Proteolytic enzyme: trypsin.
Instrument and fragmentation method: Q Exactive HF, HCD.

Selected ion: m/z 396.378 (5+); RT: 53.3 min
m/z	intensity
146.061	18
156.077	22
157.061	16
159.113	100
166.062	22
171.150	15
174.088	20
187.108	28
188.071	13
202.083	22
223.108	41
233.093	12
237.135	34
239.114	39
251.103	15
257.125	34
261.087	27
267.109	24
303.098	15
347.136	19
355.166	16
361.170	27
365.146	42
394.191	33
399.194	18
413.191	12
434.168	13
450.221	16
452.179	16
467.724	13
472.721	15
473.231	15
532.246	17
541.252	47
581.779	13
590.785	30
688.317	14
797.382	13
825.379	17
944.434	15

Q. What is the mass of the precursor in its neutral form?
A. That works out to 1976.854 Da: (m/z − 1.00728) × 5.

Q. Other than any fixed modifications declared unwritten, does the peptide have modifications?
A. Yes. Modification list: carbamidomethylation on C5.

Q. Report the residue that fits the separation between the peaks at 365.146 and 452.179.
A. The observed gap, 87.033, agrees with the residue mass of serine (S), 87.032.

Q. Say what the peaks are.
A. y2 (257.125) | y8 (944.434) | y8²⁺ (472.721) | y9²⁺ (541.252) | y9³⁺ (361.170) | y10²⁺ (590.785) | b2 (202.083) | b3 (365.146) | b4 (452.179) | y2-H2O (239.114) | y7-H2O (797.382) | y7-H2O²⁺ (399.194) | y9-H2O²⁺ (532.246) | y10-H2O²⁺ (581.779) | b3-H2O (347.136) | b4-H2O (434.168) | a2 (174.088) | int SV-CO (159.113) | int SV (187.108) | int SY-CO (223.108) | int SY-H2O (233.093) | int VH (237.135) | int SY (251.103) | int HE (267.109)

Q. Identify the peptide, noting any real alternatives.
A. NSYSC[Carbamidomethyl]SVVHEGLHNHHT, probability 0.99